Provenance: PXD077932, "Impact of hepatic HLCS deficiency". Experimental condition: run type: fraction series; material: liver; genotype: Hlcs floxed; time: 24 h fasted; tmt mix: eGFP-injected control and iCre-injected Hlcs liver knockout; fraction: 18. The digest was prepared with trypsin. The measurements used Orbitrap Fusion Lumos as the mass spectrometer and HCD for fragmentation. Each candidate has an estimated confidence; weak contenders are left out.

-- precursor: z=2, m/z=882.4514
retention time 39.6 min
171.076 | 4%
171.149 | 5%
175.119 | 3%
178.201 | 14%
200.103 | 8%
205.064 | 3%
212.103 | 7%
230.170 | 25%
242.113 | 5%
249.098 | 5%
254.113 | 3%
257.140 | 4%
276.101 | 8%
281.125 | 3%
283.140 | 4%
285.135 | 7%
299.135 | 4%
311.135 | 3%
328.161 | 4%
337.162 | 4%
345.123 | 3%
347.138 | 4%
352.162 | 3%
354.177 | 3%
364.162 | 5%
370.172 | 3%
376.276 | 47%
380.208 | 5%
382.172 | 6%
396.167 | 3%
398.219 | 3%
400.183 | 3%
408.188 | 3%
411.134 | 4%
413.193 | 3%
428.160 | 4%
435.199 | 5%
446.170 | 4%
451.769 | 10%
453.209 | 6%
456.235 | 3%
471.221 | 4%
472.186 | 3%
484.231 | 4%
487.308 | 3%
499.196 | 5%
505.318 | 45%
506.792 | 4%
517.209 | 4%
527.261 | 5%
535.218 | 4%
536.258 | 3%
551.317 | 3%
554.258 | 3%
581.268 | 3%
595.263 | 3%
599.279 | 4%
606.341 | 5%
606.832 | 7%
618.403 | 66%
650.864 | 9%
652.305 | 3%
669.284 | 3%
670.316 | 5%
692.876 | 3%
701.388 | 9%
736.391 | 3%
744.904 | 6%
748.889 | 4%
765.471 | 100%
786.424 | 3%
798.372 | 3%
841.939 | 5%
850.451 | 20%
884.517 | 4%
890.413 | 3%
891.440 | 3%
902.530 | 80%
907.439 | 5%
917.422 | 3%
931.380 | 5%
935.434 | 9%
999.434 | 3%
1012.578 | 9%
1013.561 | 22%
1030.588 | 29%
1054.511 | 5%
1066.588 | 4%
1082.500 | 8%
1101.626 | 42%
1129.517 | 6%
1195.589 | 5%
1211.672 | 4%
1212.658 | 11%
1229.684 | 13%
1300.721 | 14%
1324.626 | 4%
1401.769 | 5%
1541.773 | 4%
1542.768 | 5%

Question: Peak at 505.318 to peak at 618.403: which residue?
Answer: Taking the difference yields 113.085, in agreement with leucine or isoleucine (L/I), residue mass 113.084.

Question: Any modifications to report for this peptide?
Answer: Yes. What should be reported: oxidation on M3 and a TMT 6/10/11-plex tag on K14.

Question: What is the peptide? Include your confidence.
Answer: {"AGM[Oxidation]STAQAQHFLEK[TMT6plex]": "firm, 99%"}

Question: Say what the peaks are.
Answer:
376.28: y1
505.32: y2
618.40: y3
765.47: y4
902.53: y5
1030.59: y6
1101.63: y7
551.32: y7(2+)
1229.68: y8
1300.72: y9
650.86: y9(2+)
1401.77: y10
701.39: y10(2+)
744.90: y11(2+)
276.10: b3
535.22: b6
999.43: b10
487.31: y2-18
884.52: y5-18
1012.58: y6-18
1013.56: y6-17
1211.67: y8-18
1212.66: y8-17
606.34: y8-18(2+)
606.83: y8-17(2+)
692.88: y10-17(2+)
736.39: y11-17(2+)
212.10: b3-64
299.14: b4-64
345.12: b4-18
400.18: b5-64
446.17: b5-18
471.22: b6-64
517.21: b6-18
599.28: b7-64
670.32: b8-64
798.37: b9-64
935.43: b10-64
1082.50: b11-64
1195.59: b12-64
1324.63: b13-64
850.45: parent-64(2+)
200.10: internal AQ
205.06: internal GM[Oxidation]
257.14: internal HF-28
285.14: internal HF
328.16: internal QAQ
337.16: internal AQH
398.22: internal HFL
413.19: internal QHF
484.23: internal AQHF
527.26: internal HFLE
230.17: cleaved tag